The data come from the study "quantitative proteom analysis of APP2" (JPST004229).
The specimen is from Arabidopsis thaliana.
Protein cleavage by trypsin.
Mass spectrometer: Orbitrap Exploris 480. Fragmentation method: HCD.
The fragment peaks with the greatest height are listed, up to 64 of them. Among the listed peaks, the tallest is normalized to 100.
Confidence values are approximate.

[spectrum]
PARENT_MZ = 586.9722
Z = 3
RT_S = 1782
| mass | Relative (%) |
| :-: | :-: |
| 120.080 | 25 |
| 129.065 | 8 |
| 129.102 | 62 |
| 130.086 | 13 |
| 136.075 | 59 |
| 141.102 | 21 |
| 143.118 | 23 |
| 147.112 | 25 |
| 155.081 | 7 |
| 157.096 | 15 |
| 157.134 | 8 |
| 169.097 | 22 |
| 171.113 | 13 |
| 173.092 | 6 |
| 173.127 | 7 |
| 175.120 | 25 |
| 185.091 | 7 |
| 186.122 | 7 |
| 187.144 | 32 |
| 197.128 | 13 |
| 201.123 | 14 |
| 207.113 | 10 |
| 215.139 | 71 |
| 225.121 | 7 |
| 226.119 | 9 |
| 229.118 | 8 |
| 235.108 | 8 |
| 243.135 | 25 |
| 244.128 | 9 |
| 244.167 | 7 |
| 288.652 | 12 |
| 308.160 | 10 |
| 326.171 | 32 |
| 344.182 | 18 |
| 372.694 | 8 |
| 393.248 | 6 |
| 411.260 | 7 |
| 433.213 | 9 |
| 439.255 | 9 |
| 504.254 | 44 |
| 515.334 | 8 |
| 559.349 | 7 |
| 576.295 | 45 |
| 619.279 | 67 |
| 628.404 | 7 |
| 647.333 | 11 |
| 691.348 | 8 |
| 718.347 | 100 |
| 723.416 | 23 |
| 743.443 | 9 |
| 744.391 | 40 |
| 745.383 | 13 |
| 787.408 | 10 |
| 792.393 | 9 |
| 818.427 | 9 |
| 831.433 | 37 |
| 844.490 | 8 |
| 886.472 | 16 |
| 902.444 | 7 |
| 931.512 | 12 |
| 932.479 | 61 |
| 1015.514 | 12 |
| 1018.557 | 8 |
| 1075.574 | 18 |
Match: LDGRPLAYEPAPASSSK, probability 90%
PTMs: none
Formula: C77H123N21O26
Theoretical neutral mass: 1757.8948 Da
Precursor mass error: -0.0 ppm
Matched intensity: 28%
Stretches of unproven order: L1-D2, G3-A7, P12-S16
Ions assigned: {"129.102": "y1-H2O", "130.086": "y1-NH3", "136.075": "imm(Y)", "147.112": "y1", "201.123": "a2", "229.118": "b2", "288.652": "y6 2+", "372.694": "y8 2+", "576.295": "y6", "647.333": "y7", "723.416": "b7", "744.391": "y8", "886.472": "b8", "1015.514": "b9"}
Another precursor seems to contribute: VGSSTDLIVQR (2+), giving b2 157.096, y1 175.120, b3 244.128, y6 743.443, y7 844.490, y8 931.512, y10 1075.574